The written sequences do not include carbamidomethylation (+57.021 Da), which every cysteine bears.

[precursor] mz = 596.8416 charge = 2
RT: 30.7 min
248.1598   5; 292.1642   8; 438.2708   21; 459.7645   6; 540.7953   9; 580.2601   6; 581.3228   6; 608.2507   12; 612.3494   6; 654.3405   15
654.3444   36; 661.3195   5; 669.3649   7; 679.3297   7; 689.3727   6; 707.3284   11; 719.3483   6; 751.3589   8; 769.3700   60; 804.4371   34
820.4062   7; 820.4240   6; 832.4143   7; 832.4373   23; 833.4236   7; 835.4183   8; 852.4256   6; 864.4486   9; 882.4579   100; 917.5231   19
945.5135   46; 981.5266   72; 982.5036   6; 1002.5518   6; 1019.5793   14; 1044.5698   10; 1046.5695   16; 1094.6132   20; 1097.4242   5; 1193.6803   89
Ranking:
- LGLGRDGYLTK (99%)
Molecular formula: C53H89N15O16; Calculated monoisotopic mass: 1191.6612 Da; Precursor mass error: +6.3 ppm; Backbone bonds with an ion: 5 of 10; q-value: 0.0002; Observed mass: 1191.669 Da; Stretches of unproven order: L1-D6
Annotated peaks: 248.16 y2, 581.32 y5, 612.35 b6, 669.36 b7, 832.44 b8, 945.51 b9, 1046.57 b10, 679.33 y6-NH3, 835.42 y7-NH3, 804.44 a8, 917.52 a9

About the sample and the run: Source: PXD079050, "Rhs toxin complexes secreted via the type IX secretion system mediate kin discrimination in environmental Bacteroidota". This one is from Chryseobacterium nematophagum. Sample details: material: culture supernatant (secreted proteins); genotype: wild type; time: overnight culture; extract: TCA precipitation. For digestion, trypsin was used. The data come from timsTOF HT.